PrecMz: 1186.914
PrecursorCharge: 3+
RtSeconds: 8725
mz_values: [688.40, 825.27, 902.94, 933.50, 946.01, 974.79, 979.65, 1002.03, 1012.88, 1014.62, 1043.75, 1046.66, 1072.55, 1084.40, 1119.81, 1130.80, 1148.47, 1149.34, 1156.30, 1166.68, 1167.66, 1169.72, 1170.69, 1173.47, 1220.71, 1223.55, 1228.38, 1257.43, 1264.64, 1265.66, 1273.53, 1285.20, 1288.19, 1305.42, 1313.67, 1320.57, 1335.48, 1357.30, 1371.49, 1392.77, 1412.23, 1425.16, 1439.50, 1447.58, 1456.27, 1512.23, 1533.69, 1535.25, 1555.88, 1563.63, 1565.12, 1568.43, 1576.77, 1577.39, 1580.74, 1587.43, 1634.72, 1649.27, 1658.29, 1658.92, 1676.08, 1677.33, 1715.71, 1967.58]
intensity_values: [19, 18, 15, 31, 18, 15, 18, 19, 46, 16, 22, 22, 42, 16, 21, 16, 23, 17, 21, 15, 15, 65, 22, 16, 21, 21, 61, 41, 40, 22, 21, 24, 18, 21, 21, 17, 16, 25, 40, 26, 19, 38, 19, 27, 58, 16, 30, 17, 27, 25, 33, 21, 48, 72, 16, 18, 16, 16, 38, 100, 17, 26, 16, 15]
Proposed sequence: AQSEGYTHVVPYANEIMIYQSMLDAVQLYPK, fairly high
Modifications: none | Bond coverage: 12 of 30 | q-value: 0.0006 | Protein match: Uncharacterized protein (NWMN_2269, A0A0H3KA77) | Observed mass: 3557.720 Da | Residues whose order the peaks leave open: A1-V10, Y12-M17, S21-M22, A25-V26, Q27-L28, P30-K31
Explained peaks: y_8 = 933.50, y_9 +L = 1046.66, y_11 +SM = 1264.64, y_12 +Q = 1392.77, y_13 +Y = 1555.88, b_10 = 1072.55, b_11 +P = 1169.72, b_17^2 = 946.01, b_19^2 +IY = 1084.40, b_20^2 +Q = 1148.47, b_22^2 +SM = 1257.43, b_23^2 +L = 1313.67, b_24^2 +D = 1371.49, b_26^2 +AV = 1456.27, b_28^2 +QL = 1576.77, b_29^2 +Y = 1658.29, b_11+i = 1170.69, y_11+i = 1265.66

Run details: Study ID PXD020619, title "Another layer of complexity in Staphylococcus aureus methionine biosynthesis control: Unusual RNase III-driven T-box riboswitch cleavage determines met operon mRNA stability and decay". Material from Staphylococcus aureus subsp. aureus str. Newman was analysed. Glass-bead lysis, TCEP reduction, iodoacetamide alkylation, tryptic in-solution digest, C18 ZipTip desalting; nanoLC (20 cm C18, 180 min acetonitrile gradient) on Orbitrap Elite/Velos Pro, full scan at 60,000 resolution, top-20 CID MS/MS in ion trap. Conditions of this sample: strain: Newman; material: cells; medium: chemically defined medium without methionine; treatment: methionine addition after methionine deprivation; dose: 10 mM methionine; time: 240 min after methionine addition; method: Orbitrap Elite, label-free. Proteins were subjected to digestion with trypsin. The peptide ions were fragmented by CID. Fragments were measured at unit resolution, so match them within 0.5 m/z.